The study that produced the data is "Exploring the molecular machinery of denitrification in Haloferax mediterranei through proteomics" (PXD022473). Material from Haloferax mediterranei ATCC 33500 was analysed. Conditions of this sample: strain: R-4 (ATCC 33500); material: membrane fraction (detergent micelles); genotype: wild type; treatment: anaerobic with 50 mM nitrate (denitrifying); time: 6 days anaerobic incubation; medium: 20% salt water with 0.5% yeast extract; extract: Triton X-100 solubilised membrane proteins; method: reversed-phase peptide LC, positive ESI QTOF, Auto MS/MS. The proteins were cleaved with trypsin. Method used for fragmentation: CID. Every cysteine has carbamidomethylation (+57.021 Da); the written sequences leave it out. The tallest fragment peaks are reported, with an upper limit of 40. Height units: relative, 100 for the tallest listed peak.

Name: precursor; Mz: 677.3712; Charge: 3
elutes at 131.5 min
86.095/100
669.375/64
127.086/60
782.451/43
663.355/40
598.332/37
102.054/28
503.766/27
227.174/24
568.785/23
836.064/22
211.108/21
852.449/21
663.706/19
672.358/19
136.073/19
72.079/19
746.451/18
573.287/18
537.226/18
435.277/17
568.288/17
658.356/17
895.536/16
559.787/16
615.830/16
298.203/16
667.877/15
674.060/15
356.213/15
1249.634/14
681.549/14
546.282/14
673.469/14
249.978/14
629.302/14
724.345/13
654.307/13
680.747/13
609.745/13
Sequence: SKIDEVYK[+43.0058]ELLAYLFR
Assignment confidence: fairly confident
Modifications: carbamylation on K8
Backbone bonds with an ion: 8 of 15
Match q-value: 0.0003
Source protein: proline dehydrogenase (yusM, I3R1E5)
Taxon: Haloferax mediterranei
Precursor neutral mass: 2029.092 Da
Fragment annotation:
mz,ion
72.079,imm V
86.095,imm L/I
102.054,imm E
136.073,imm Y
227.174,int(LL)
435.277,y3
503.766,b8++
568.288,b9++
568.785,b9++ M+1
573.287,b5
598.332,y4
615.830,b10-H2O++
669.375,y5
672.358,b6
782.451,y6
895.536,y7